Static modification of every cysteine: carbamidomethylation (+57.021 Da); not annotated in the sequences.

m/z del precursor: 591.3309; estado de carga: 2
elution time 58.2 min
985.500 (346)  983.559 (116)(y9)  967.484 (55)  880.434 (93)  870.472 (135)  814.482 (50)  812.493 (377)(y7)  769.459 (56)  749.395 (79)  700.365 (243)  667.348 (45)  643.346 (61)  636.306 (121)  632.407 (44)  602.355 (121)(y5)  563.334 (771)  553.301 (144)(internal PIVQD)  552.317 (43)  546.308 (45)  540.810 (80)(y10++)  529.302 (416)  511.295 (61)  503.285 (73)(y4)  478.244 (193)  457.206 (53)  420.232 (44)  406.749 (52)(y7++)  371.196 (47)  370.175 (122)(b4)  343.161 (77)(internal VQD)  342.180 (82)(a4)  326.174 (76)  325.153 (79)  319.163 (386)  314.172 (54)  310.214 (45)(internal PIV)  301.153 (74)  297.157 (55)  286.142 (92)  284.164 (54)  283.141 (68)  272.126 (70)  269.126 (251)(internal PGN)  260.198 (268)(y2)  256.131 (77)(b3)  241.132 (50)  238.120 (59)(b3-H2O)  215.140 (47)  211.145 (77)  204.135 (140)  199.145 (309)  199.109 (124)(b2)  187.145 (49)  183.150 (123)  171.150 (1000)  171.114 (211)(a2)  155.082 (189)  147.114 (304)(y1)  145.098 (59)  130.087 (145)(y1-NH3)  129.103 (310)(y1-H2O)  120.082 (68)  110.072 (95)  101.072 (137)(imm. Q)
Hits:
  TPGNPIVQDIK	high
Calculated monoisotopic mass: 1180.6452 Da | Error: +1.7 ppm | Taxon: Candida albicans | Observed mass: 1180.647 Da | Stretches of unproven order: P5-I6, Q8-D9

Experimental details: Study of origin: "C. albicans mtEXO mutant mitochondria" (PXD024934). The sample was sourced from Candida albicans. Conditions of this sample: material: isolated mitochondria; extract: FASP trypsin digest. Proteins were digested with trypsin. The instrument was LTQ Orbitrap Elite, and the fragmentation method was HCD.